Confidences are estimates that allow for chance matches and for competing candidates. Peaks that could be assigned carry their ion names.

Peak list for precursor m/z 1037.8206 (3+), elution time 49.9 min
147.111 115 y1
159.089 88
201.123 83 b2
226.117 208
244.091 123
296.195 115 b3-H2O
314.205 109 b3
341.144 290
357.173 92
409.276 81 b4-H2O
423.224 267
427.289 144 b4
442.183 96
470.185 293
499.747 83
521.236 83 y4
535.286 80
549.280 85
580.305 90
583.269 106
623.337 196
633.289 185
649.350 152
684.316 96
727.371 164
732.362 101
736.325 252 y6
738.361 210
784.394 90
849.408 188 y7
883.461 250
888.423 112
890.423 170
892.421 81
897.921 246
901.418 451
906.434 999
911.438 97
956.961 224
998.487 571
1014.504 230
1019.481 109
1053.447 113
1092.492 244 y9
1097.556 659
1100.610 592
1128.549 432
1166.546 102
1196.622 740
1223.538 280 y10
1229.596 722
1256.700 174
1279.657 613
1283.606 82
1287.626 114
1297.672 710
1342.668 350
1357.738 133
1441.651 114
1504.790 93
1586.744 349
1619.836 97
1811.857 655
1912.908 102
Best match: ISLLLFENDDQLDQMLMNEISQENMK
Match confidence: good
Alternative assignments: none found
Modifications: none
Elemental formula: C132H215N33O47S3
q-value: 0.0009
Precursor neutral mass: 3110.440 Da
Order taken from the database: I1-S2, L5-L16, N18-E19, S21-Q22, E23-M25

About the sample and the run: Organism: Arabidopsis thaliana. The sample: strain: PSB-D; material: cell suspension culture. The digest was prepared with trypsin. The measurements were made on Q Exactive.